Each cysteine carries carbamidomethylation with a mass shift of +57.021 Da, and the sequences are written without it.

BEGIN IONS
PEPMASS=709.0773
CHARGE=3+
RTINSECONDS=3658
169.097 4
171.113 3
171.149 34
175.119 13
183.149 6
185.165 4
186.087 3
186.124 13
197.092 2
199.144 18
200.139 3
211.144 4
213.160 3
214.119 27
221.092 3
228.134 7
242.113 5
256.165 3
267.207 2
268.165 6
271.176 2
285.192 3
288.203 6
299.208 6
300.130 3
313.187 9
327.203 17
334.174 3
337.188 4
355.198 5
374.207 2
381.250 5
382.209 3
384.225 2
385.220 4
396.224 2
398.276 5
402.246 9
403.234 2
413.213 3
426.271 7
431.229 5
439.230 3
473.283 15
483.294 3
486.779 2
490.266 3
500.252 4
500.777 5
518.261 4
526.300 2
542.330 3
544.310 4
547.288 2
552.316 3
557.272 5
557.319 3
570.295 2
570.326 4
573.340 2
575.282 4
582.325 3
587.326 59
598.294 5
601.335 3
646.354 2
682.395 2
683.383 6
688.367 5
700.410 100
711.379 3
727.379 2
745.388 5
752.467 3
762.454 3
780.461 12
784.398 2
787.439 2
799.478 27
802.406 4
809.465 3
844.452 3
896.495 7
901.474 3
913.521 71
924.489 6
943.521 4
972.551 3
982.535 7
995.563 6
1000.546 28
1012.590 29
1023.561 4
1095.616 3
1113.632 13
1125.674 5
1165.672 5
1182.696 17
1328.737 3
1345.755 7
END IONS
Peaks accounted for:
175.119  y1
288.203  y2
402.246  y3
473.283  y4
587.326  y5
700.410  y6
799.478  y7
913.521  y8
1012.590  y9
1125.674  y10
1182.696  y11
1345.755  y12
199.144  b2
256.165  b3
313.187  b4
426.271  b5
570.326  b7
780.461  b9
943.521  b10
1000.546  b11
1113.632  b12
271.176  y2-NH3
385.220  y3-NH3
570.295  y5-NH3
683.383  y6-NH3
896.495  y8-NH3
995.563  y9-NH3
1165.672  y11-NH3
1328.737  y12-NH3
552.316  b7-H2O
762.454  b9-H2O
982.535  b11-H2O
1095.616  b12-H2O
171.149  a2
285.192  a4
398.276  a5
542.330  a7
752.467  a9
972.551  a11
171.113  int(GL)
183.149  int(PL-CO)
185.165  int(IV-CO)
186.087  int(NA)
186.124  int(VN-CO)
200.139  int(LN-CO)
211.144  int(PL)
213.160  int(IV)
214.119  int(VN)
221.092  int(YG)
228.134  int(LN)
242.113  int(SGP)
268.165  int(GPL)
300.130  int(NAN)
327.203  int(IVN)
334.174  int(LYG)
355.198  int(LSGP)
374.207  int(PLY)
384.225  int(GIVN)
413.213  int(LNAN)
431.229  int(GPLY)
544.310  int(PLYGI)
Best match: VVGGLSGPLYGIVNVLNANIR
Reliability: 99%
Precursor error: +2.1 ppm; Explained intensity: 84%; Cleavages seen: 17 of 20; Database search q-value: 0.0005; Source protein: Large ribosomal subunit protein uL10 (rplJ, L7VLC4); Observed mass: 2124.210 Da; Order taken from the database: S6-G7, P8-L9

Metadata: Experimental condition: organism: SEM1b microbial consortium (Ruminiclostridium thermocellum, Coprothermobacter proteolyticus, Methanothermobacter thermautotrophicus and others); material: cells from culture; medium: spruce cellulose medium; time: 13 h. Protein digestion was performed with trypsin. Mass spectrometer: Q Exactive. Fragmentation method: HCD.